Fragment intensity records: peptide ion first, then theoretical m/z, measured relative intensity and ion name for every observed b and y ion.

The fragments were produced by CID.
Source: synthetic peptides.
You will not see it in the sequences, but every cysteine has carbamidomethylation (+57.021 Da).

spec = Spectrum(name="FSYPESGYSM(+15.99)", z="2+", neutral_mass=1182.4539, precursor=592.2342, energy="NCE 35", mz=np.array([235.108, 253.085, 398.171, 416.149, 473.170, 495.224, 560.202, 624.266, 689.245, 711.298, 768.320, 786.297, 931.383, 949.361, 1018.415, 1036.393]), RelativeIntensity=np.array([300, 2900, 900, 700, 1899, 500, 10000, 2900, 500, 1500, 1000, 5200, 4700, 100, 2200, 200]), annotation=["b2+", "y2+", "b3+", "y3+", "y4+", "b4+", "y5+", "b5+", "y6+", "b6+", "b7+", "y7+", "b8+", "y8+", "b9+", "y9+"])

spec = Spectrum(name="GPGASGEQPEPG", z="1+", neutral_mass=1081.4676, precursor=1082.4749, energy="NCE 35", mz=np.array([399.187, 527.246, 556.236, 656.289, 684.295, 713.310, 781.348, 800.342, 871.379, 910.390, 928.401, 1007.443, 1025.453]), RelativeIntensity=np.array([800, 600, 400, 200, 5400, 200, 400, 900, 200, 10000, 900, 400, 300]), annotation=["y4+", "y5+", "b7+", "y6+", "b8+", "y7+", "b9+", "y8+", "y9+", "b10+", "y10+", "b11+", "y11+"])

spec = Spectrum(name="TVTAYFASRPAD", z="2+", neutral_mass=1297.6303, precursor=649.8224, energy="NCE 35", mz=np.array([201.123, 302.171, 373.208, 463.722, 547.785, 549.764, 616.305, 683.340, 926.437, 997.474, 1094.563, 1098.521]), RelativeIntensity=np.array([200, 300, 5698, 100, 100, 1100, 1400, 300, 10000, 600, 400, 1400]), annotation=["b2+", "b3+", "b4+", "y8++", "b10++", "y10++", "y6+", "b6+", "y8+", "y9+", "b10+", "y10+"])

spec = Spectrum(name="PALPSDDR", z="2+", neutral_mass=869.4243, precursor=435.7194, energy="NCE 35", mz=np.array([169.097, 175.119, 282.181, 290.146, 295.132, 351.674, 379.234, 387.193, 492.205, 581.293, 589.258, 696.320, 702.342, 773.379]), RelativeIntensity=np.array([3899, 400, 4399, 3000, 200, 1400, 500, 200, 200, 2100, 10000, 200, 2300, 400]), annotation=["b2+", "y1+", "b3+", "y2+", "y5++", "y6++", "b4+", "y7++", "y4+", "b6+", "y5+", "b7+", "y6+", "y7+"])

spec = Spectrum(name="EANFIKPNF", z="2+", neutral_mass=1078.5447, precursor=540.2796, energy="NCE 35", mz=np.array([166.086, 201.087, 253.142, 280.129, 315.130, 377.182, 383.218, 400.719, 440.240, 457.740, 462.198, 475.758, 505.277, 575.282, 618.361, 703.377, 765.429, 800.430, 879.472, 914.473]), RelativeIntensity=np.array([2759, 3679, 6323, 115, 460, 2299, 115, 345, 1494, 8735, 1379, 230, 10000, 1379, 4941, 345, 1379, 230, 5977, 4023]), annotation=["y1+", "b2+", "y4++", "y2+", "b3+", "y3+", "y6++", "b7++", "y7++", "b8++", "b4+", "y8++", "y4+", "b5+", "y5+", "b6+", "y6+", "b7+", "y7+", "b8+"])

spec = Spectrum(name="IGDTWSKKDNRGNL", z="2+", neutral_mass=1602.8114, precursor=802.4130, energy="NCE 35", mz=np.array([286.140, 387.187, 459.267, 472.767, 516.283, 573.267, 609.323, 651.333, 660.299, 679.844, 688.337, 717.360, 736.866, 745.871, 788.394, 816.432, 916.489, 944.527, 1031.559, 1145.559, 1217.639]), RelativeIntensity=np.array([100, 300, 400, 1000, 600, 8599, 1200, 3101, 10000, 600, 4399, 1100, 2200, 7900, 1200, 4700, 1700, 2400, 8599, 200, 700]), annotation=["b3+", "b4+", "y4+", "y8++", "y9++", "b5+", "y10++", "b11++", "b6+", "b12++", "y6+", "y12++", "b13++", "y13++", "b7+", "y7+", "b8+", "y8+", "y9+", "b10+", "y10+"])

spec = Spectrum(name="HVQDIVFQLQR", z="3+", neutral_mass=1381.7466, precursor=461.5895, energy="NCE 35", mz=np.array([175.119, 272.664, 297.156, 303.178, 346.690, 395.732, 416.262, 420.224, 452.274, 480.220, 484.253, 540.795, 544.320, 593.304, 604.825, 691.389, 692.373, 790.457, 839.441, 967.500]), RelativeIntensity=np.array([500, 200, 1000, 1801, 10000, 2500, 2700, 3401, 1100, 800, 700, 2200, 2900, 5601, 1200, 5400, 8198, 1100, 300, 400]), annotation=["y1+", "y4++", "b5++", "y2+", "b6++", "y6++", "y3+", "b7++", "y7++", "b4+", "b8++", "b9++", "y4+", "b5+", "b10++", "y5+", "b6+", "y6+", "b7+", "b8+"])